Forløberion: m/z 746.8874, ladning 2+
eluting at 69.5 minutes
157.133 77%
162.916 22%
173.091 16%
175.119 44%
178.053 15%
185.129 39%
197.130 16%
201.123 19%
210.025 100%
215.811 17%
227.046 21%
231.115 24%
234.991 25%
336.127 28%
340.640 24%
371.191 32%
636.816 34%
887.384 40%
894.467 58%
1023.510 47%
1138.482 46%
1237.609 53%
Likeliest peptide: ALADVEVEYTVQR
Probability correct: 99%
Modifications: none; Formula: C65H105N17O23; Error: +2.2 ppm; Explained intensity: 46%; Bond coverage: 6 of 12; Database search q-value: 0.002; Residues the ladder does not order: A1-L2, V7-Q12
Peaks accounted for: 157.133 = a_2, 175.119 = y_1, 185.129 = b_2, 201.123 = int TV, 371.191 = b_4, 894.467 = y_7, 1023.510 = y_8, 1237.609 = y_10

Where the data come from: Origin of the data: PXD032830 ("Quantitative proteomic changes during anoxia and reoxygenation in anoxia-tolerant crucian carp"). Experimental condition: organism: Carassius carassius. Enzyme used for proteolysis: trypsin. Spectra were acquired on Q Exactive.